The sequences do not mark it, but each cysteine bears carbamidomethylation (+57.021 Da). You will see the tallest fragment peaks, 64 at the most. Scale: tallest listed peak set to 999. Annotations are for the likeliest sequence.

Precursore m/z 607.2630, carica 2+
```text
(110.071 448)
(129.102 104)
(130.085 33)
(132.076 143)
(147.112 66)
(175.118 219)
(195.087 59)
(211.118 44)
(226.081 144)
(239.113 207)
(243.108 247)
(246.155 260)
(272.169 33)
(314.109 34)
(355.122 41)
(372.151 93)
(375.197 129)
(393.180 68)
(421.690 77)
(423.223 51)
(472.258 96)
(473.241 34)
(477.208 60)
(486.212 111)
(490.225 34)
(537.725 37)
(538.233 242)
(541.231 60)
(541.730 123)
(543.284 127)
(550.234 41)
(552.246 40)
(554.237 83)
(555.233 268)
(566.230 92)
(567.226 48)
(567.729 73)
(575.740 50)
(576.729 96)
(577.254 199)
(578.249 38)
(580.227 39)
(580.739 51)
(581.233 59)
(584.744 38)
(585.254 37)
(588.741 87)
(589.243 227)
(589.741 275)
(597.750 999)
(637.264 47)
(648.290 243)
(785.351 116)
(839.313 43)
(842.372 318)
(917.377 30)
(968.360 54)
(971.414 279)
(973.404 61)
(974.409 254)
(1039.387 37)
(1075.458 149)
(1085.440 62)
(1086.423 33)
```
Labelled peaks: 110.071 [imm(H)] | 842.372 [y8] | 971.414 [y9] | 246.155 [y2] | 243.108 [b2] | 648.290 [y6] | 538.233 [a5] | 175.118 [y1] | 577.254 [y5] | 226.081 [b2-NH3] | 375.197 [y3] | 541.730 [y10-NH3++] | 785.351 [y7] | 486.212 [y9++] | 372.151 [b3] | 566.230 [b5] | 421.690 [y8++] | 393.180 [y7++] | 541.231 [y10-H2O++] | 477.208 [y9-H2O++] | 195.087 [GH internal] | 968.360 [b9] | 637.264 [b6] | 355.122 [b3-NH3] | 550.234 [y10++] | 490.225 [y4]
Peptide: NQEGHASDEAR - 0.99
Modifications: none
Formula: C46H72N18O21
Calculated mass: 1212.5119 Da
Mass error: -0.4 ppm
Bond coverage: 10 of 10
Organism: Homo sapiens
Measured neutral mass: 1212.511 Da
Order not shown by the fragments: none

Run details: Sample source (organism): Homo sapiens. Digest: trypsin. Peptide fragmentation: HCD.